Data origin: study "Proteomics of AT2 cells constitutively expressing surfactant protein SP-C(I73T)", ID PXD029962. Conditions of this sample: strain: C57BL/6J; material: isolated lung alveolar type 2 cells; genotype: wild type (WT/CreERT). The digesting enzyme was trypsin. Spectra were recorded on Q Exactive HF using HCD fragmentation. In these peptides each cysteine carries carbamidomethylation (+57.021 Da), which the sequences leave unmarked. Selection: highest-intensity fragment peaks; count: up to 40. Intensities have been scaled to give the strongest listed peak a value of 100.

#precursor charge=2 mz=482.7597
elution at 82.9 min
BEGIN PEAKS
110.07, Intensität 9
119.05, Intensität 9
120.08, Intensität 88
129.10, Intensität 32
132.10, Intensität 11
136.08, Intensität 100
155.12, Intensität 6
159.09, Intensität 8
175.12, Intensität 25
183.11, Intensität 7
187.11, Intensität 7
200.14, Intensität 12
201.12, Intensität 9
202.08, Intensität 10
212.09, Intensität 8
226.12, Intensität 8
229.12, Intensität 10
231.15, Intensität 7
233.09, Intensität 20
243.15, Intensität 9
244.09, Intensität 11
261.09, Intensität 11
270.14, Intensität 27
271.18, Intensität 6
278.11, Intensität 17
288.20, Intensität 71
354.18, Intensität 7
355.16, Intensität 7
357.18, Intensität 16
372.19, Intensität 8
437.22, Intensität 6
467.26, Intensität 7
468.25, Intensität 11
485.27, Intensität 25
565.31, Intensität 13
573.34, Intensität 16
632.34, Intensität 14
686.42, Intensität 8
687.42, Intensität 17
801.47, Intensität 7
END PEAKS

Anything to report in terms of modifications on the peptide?
No, none.

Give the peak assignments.
mz,ion
120.08,immonium F
132.10,y1
226.12,b2-NH3
229.12,y2-NH3
243.15,b2
354.18,b3-H2O
355.16,b3-NH3
357.18,internal NEL
372.19,b3
467.26,b4-H2O
468.25,b4-NH3
485.27,b4
632.34,b5

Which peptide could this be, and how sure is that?
KNELFSNL (almost certain)

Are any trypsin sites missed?
1 in total, after K1.

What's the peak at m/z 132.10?
m/z 132.10 represents y1, namely the last residue (L), charge 1+.

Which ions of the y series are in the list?
y1.